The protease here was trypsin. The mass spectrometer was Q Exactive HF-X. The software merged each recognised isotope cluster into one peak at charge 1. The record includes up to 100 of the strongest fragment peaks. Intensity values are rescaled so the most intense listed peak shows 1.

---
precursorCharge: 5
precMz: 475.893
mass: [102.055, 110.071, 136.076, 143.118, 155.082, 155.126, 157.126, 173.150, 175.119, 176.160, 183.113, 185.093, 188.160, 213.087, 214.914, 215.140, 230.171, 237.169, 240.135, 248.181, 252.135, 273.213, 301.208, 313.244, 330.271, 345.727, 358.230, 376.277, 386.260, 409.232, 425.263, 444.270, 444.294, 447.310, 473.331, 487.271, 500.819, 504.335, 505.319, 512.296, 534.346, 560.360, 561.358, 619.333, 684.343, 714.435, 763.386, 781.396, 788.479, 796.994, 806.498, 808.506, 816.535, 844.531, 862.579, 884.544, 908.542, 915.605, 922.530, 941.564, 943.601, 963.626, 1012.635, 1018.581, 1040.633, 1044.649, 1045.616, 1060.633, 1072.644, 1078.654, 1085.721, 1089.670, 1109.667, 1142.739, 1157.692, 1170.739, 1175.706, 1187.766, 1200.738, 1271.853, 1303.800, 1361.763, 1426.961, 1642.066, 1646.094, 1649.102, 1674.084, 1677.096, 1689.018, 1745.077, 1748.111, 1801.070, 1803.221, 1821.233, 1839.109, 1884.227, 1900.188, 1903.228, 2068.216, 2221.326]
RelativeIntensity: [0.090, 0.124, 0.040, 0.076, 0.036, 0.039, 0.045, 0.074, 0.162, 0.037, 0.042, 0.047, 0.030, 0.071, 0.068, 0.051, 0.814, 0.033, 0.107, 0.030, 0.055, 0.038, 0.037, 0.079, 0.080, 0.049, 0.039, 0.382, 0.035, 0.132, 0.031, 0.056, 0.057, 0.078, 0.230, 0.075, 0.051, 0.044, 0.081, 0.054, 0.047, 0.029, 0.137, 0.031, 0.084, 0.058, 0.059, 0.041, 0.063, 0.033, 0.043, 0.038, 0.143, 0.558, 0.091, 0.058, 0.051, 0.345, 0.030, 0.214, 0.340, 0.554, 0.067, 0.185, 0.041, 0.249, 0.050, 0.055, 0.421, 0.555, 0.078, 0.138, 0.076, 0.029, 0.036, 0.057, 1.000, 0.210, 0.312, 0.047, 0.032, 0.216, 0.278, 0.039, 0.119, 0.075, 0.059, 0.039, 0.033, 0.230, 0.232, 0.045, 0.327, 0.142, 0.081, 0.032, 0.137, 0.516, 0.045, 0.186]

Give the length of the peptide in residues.
Peptide length = 13 residues.

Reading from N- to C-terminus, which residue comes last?
Lysine, K.

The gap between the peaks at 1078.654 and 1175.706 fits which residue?
The gap comes to 97.052. The residue that fits is proline (P), residue mass 97.053.

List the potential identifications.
{"AGEK[TMT6plex]VEK[TMT6plex]PDTK[TMT6plex]EK[TMT6plex]": "almost certain"}

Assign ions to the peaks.
102.055 [Imm-E] | 230.171 [cleaved tag] | 376.277 [y1] | 505.319 [y2] | 714.435 [b5] | 862.579 [y3] | 963.626 [y4] | 1060.633 [y5-H2O] | 1078.654 [y5] | 1157.692 [y6-H2O] | 1175.706 [y6] | 1200.738 [b7]

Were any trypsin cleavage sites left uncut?
2 found, after K4 and K11.

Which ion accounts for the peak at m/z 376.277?
That peak, m/z 376.277, is y1: the last residue (K), charge 1+.